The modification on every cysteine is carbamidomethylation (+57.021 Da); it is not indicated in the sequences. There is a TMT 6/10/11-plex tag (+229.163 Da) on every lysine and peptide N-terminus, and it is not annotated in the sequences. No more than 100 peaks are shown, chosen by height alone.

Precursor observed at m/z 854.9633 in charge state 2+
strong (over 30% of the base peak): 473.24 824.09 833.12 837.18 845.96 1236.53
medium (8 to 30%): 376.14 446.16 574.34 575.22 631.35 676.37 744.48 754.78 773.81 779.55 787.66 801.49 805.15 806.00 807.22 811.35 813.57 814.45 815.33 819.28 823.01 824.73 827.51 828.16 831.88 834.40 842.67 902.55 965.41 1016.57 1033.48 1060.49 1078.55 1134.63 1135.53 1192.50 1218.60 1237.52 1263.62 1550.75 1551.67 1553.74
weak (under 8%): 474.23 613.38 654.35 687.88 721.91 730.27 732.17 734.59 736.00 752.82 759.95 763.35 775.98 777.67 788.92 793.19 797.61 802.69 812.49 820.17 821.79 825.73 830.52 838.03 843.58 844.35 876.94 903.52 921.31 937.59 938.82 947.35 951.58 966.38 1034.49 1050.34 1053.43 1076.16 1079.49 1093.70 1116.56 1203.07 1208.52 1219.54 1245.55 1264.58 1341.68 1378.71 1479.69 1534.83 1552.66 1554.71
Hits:
1) TDETMGTLGTPK, confident
Formula: C67[13C]8H127N15[15N]2O25S; Theoretical neutral mass: 1707.9119 Da; Precursor mass error: +0.1 ppm; Share of listed intensity explained: 43%; Backbone bonds with an ion: 10 of 11; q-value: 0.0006; From protein: Aftiphilin (Aftph, Q80WT5); Location: 604-615; Taxon: Mus musculus; Measured neutral mass: 1707.912 Da; Order not fixed by the main ion series: G6-T7
Interpreted peaks:
m/z 376.14: y1
m/z 446.16: b2
m/z 473.24: y2
m/z 474.23: y2 iso1
m/z 574.34: y3
m/z 575.22: b3
m/z 613.38: y4-H2O
m/z 631.35: y4
m/z 676.37: b4
m/z 744.48: y5
m/z 807.22: b5
m/z 827.51: y6-H2O
m/z 845.96: parent-H2O²⁺
m/z 902.55: y7
m/z 903.52: y7 iso1
m/z 947.35: b7-H2O
m/z 965.41: b7
m/z 966.38: b7 iso1
m/z 1016.57: y8-NH3
m/z 1033.48: y8
m/z 1034.49: y8 iso1
m/z 1060.49: b8-H2O
m/z 1078.55: b8
m/z 1079.49: b8 iso1
m/z 1116.56: y9-H2O
m/z 1134.63: y9
m/z 1135.53: b9
m/z 1208.52: a10
m/z 1218.60: b10-H2O
m/z 1219.54: b10-H2O iso1
m/z 1236.53: b10
m/z 1237.52: b10 iso1
m/z 1245.55: y10-H2O
m/z 1263.62: y10
m/z 1264.58: y10 iso1
m/z 1378.71: y11

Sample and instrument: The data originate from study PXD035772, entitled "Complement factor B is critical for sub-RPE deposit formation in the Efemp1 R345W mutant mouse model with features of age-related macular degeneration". Species of origin: Mus musculus. The enzyme used for digestion was trypsin. Peptides were fragmented with CID and the spectra were recorded on Orbitrap Fusion Lumos. Fragment tolerance: 0.5 m/z.